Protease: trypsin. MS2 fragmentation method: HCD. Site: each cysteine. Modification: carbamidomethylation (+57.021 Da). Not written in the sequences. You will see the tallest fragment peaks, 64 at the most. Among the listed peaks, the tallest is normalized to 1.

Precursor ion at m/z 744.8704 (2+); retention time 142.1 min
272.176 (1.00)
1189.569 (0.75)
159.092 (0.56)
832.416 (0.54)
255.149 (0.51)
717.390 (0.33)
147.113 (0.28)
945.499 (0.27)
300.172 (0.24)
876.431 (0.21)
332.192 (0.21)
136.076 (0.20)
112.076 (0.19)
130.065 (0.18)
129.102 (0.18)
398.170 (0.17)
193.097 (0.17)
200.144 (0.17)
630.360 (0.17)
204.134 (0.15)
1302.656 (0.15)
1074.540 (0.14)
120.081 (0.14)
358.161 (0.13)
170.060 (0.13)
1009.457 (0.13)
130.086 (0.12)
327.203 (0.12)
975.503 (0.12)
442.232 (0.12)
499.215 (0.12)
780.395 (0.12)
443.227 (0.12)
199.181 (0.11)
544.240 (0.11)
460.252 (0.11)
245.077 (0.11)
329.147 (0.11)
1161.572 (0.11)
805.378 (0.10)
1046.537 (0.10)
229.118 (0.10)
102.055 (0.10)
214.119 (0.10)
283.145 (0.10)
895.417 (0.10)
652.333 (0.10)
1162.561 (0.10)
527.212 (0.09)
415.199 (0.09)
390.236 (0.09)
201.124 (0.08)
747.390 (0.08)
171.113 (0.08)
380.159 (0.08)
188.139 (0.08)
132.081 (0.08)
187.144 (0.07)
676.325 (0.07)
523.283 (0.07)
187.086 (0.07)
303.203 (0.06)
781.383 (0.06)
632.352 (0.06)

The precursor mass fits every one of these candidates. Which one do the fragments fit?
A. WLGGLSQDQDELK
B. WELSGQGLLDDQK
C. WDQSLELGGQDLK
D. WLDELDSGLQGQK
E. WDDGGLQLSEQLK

Option D. Matched b and y ion counts: 4 for A, 2 for B, 2 for C, 13 for D and 2 for E.

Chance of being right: 99%
Peaks accounted for:
| m/z | ion |
|---|---|
| 102.055 | E immonium |
| 129.102 | y1-H2O |
| 130.086 | y1-NH3 |
| 147.113 | y1 |
| 159.092 | W immonium |
| 171.113 | internal-GL |
| 201.124 | internal-LD-CO |
| 229.118 | internal-LD |
| 245.077 | internal-DE |
| 272.176 | a2 |
| 300.172 | b2 |
| 332.192 | y3 |
| 358.161 | internal-LDE |
| 415.199 | b3 |
| 443.227 | y4-NH3 |
| 460.252 | y4 |
| 544.240 | b4 |
| 630.360 | y6 |
| 717.390 | y7 |
| 832.416 | y8 |
| 945.499 | y9 |
| 1074.540 | y10 |
| 1189.569 | y11 |
| 1302.656 | y12 |